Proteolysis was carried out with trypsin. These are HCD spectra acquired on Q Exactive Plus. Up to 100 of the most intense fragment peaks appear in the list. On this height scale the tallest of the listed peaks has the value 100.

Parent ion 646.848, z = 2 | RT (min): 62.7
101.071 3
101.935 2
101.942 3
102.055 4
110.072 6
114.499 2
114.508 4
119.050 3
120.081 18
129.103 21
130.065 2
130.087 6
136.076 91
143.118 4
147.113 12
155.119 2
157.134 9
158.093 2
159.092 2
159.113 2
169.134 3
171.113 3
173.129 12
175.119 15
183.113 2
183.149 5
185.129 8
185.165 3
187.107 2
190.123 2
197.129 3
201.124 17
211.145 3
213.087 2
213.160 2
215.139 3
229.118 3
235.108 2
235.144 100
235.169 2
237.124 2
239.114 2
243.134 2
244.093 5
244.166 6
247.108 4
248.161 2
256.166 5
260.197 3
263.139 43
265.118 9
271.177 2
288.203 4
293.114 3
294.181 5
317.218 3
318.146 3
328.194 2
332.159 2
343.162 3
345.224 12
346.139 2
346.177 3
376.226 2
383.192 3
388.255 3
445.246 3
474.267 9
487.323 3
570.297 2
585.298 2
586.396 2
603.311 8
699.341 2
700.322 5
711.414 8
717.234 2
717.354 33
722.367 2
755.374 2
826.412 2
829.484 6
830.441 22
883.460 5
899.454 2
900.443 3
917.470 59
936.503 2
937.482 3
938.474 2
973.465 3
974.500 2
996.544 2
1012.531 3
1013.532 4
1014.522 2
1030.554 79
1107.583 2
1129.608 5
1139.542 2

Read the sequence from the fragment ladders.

The 2+ precursor ion, m/z 646.848, has neutral mass 1291.681 Da.

Reading from the C-terminal end, the y series starts at water plus a proton (19.018):
y1 175.119: +156.101 = R
y2 288.203: +113.084 = L/I
y3 345.224: +57.021 = G
y4 474.267: +129.043 = E
y5 603.311: +129.044 = E
y6 717.354: +114.043 = N
y7 830.441: +113.087 = L/I
y8 917.470: +87.029 = S
y9 1030.554: +113.084 = L/I
Intact peptide (MH+) less the final y ion: 262.13 = a gap, perhaps V + Y

In the b series, reading runs from the N-terminus and begins at a proton (1.007):
b2 263.139: +262.132 = a gap, perhaps V + Y
b3 376.226: +113.087 = L/I

From these steps alone: (262.132 Da)LSLNEEGLR. L is written for L/I.

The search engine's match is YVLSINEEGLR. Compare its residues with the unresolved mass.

Gap 262.132 -> YV (262.132)
The peptide's calculated mass is 1291.677 Da.

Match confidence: 0.99
Labelled peaks:
| m/z | ion |
|---|---|
| 102.06 | immonium E |
| 136.08 | immonium Y |
| 143.12 | int GL-CO |
| 158.09 | y1-NH3 |
| 171.11 | int GL |
| 173.13 | int LS-CO |
| 175.12 | y1 |
| 183.11 | int LS-H2O |
| 185.17 | int VL-CO |
| 201.12 | int LS |
| 213.16 | int VL |
| 235.14 | a2 |
| 244.09 | int NE |
| 263.14 | b2 |
| 271.18 | y2-NH3 |
| 288.20 | y2 |
| 328.19 | y3-NH3 |
| 345.22 | y3 |
| 376.23 | b3 |
| 445.25 | b4-H2O |
| 474.27 | y4 |
| 585.30 | y5-H2O |
| 603.31 | y5 |
| 699.34 | y6-H2O |
| 700.32 | y6-NH3 |
| 717.35 | y6 |
| 830.44 | y7 |
| 899.45 | y8-H2O |
| 900.44 | y8-NH3 |
| 917.47 | y8 |
| 1013.53 | y9-NH3 |
| 1030.55 | y9 |